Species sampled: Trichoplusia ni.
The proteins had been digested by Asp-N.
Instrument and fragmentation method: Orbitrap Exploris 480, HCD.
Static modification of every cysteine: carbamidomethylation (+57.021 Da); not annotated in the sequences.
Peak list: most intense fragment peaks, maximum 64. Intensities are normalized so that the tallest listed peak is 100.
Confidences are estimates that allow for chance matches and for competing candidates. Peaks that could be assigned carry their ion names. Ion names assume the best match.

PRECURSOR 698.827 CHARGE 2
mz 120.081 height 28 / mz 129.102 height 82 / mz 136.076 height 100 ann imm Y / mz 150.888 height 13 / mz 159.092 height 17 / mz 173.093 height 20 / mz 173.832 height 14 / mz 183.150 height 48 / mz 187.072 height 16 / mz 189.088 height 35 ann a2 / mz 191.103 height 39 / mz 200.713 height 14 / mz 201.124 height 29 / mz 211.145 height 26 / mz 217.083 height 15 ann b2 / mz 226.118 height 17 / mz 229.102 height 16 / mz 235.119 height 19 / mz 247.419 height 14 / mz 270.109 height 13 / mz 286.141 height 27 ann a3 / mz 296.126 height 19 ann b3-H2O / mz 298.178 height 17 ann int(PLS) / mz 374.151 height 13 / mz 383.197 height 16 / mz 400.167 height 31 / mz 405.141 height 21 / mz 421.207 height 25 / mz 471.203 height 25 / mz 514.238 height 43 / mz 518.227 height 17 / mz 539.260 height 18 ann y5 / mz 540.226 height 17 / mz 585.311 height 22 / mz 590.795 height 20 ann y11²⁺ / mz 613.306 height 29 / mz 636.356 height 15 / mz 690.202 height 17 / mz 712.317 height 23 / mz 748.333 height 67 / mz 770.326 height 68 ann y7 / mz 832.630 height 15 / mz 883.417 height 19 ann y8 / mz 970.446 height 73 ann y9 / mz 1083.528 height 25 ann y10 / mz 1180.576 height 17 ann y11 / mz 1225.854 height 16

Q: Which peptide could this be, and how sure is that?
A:
- DTPLSLACSGGRY - 99%

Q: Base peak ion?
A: The signal at m/z 136.076 is annotated imm Y: the immonium ion of tyrosine.

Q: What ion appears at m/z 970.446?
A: m/z 970.446 = y9; the last 9 residues (SLACSGGRY), charge 1+.